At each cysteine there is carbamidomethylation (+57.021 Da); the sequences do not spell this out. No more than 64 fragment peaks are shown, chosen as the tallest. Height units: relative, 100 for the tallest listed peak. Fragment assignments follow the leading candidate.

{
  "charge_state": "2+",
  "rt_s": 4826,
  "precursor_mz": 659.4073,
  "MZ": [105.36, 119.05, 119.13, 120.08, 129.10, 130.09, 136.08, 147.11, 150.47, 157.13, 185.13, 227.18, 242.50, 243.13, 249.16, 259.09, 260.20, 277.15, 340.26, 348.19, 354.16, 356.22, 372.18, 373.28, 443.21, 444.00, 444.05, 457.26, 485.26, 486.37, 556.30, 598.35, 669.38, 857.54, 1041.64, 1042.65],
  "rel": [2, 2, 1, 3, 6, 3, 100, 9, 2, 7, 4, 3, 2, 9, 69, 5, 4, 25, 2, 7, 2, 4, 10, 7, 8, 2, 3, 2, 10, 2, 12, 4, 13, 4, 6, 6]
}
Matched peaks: 147.11 y1; 260.20 y2; 373.28 y3; 486.37 y4; 857.54 y7; 277.15 b2; 348.19 b3; 129.10 y1-H2O; 130.09 y1-NH3; 249.16 a2; 157.13 internal LA-CO; 185.13 internal LA; 227.18 internal LL; 243.13 internal LE; 259.09 internal EE; 340.26 internal LLL; 354.16 internal LEE-H2O; 356.22 internal ELL; 372.18 internal LEE; 443.21 internal ALEE; 485.26 internal LEEL; 136.08 immonium Y
Peptide: YLALEELLLLK
Certainty: 99%
Lower-ranked matches: none close
Molecular formula: C64H108N12O17
Precursor mass error: +3.4 ppm
Precursor neutral mass: 1316.800 Da

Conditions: Proteolytic enzyme: trypsin. Mass spectrometer used: Q Exactive.